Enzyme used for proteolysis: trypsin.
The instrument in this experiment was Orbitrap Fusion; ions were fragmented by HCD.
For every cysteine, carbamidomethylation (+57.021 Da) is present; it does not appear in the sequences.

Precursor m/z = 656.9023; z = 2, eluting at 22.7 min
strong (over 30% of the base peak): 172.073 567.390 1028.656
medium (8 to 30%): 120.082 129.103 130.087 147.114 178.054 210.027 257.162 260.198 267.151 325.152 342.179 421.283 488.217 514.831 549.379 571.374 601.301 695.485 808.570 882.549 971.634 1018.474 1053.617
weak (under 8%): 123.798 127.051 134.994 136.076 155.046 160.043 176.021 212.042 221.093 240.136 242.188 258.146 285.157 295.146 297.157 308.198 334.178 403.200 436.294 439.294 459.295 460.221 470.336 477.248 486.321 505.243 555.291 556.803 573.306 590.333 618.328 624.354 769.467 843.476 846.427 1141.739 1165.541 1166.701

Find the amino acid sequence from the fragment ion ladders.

Taking the precursor at m/z 656.9023 with its charge of 2+, we get a neutral mass of 1311.790 Da.

y series | from C-terminus | start H2O + H+ (19.018):
y1 147.114: +128.096 = K
y2 260.198: +113.084 = L/I
y4 470.336: +210.138 = possibly L/I + P
y5 567.390: +97.054 = P
y6 695.485: +128.095 = K
y7 808.570: +113.085 = L/I
y8 971.634: +163.064 = Y
y9 1028.656: +57.022 = G
y10 1141.739: +113.083 = L/I
MH+ minus the last y ion: 171.06 = possibly G + N

Beginning at a proton (1.007), read the b ions from the N-terminus:
b2 172.073: +171.066 = possibly G + N
b3 285.157: +113.084 = L/I
b4 342.179: +57.022 = G
b5 505.243: +163.064 = Y
b6 618.328: +113.085 = L/I
b8 843.476: +225.148 = possibly K + P
b10 1053.617: +210.141 = possibly L/I + P
b11 1166.701: +113.084 = L/I
From the final b ion to the full peptide (MH+, water subtracted): 128.09 = K

That gives <gap 171.066>LGYLKP<gap 210.141>LK; these steps do not settle the rest. Read L as L or I.

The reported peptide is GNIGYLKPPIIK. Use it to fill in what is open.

The gap of 171.066 is GN, calculated 171.064.
The gap of 210.141 is PI, calculated 210.137.
Total: 1311.791 Da calculated, 1311.790 Da from the precursor.

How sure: 0.99
Ion assignments: 147.114 (y1), 260.198 (y2), 470.336 (y4), 567.390 (y5), 695.485 (y6), 808.570 (y7), 971.634 (y8), 486.321 (y8++), 1028.656 (y9), 514.831 (y9++), 1141.739 (y10), 571.374 (y10++), 172.073 (b2), 285.157 (b3), 342.179 (b4), 505.243 (b5), 618.328 (b6), 843.476 (b8), 1053.617 (b10), 1166.701 (b11), 129.103 (y1-H2O), 130.087 (y1-NH3), 242.188 (y2-H2O), 155.046 (b2-NH3), 325.152 (b4-NH3), 488.217 (b5-NH3), 601.301 (b6-NH3), 257.162 (a3), 477.248 (a5), 590.333 (a6), 221.093 (internal GY), 308.198 (internal PPI), 334.178 (internal IGY), 421.283 (internal PPII), 436.294 (internal LKPP), 136.076 (Imm-Y)